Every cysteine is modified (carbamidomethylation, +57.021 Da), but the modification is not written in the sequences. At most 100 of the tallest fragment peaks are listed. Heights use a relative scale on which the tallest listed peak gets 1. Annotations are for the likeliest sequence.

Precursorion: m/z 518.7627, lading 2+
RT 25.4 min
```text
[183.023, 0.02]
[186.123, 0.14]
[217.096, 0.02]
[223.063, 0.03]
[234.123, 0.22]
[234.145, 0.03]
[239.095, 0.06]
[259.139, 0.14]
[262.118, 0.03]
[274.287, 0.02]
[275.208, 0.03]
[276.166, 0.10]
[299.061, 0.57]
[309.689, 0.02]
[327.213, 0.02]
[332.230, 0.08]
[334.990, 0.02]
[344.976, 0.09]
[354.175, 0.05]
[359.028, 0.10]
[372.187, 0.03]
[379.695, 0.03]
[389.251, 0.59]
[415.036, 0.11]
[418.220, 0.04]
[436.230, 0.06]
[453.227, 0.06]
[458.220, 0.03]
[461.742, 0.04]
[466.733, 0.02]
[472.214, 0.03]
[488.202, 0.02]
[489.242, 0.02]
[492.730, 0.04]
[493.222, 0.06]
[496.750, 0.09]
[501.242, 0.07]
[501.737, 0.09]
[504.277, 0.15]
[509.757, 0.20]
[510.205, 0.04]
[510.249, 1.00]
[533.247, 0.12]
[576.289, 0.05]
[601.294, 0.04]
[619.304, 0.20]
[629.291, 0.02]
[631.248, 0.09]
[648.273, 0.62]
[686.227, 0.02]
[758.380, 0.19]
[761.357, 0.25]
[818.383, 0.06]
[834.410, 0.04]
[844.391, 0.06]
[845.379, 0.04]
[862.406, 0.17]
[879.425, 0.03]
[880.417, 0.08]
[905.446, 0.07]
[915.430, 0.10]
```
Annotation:
234.123 a2
259.139 y2-NH3
262.118 b2
276.166 y2
379.695 y6-NH3^2
389.251 y3
418.220 b3
453.227 y7-NH3^2
461.742 y7^2
504.277 y4
509.757 precursor-H2O^2
510.249 precursor-NH3^2
533.247 b4
601.294 y5-H2O
619.304 y5
631.248 b5-NH3
648.273 b5
758.380 y6-NH3
761.357 b6
834.410 a7
844.391 b7-H2O
845.379 b7-NH3
862.406 b7
905.446 y7-NH3
Match: NFRDDITR
How sure: secure
Modified residues: none
Calculated mass: 1035.5098 Da
Precursor error: +1.1 ppm
Intensity explained: 65%
Backbone bonds with an ion: 7 of 7
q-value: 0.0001
Order not fixed by the main ion series: none

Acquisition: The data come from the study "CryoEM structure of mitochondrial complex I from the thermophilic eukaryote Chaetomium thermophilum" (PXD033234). Organism of origin: Thermochaetoides thermophila. Recorded for this sample: material: purified mitochondrial complex I. Proteins were subjected to digestion with trypsin. Setup: Orbitrap Fusion Lumos, HCD.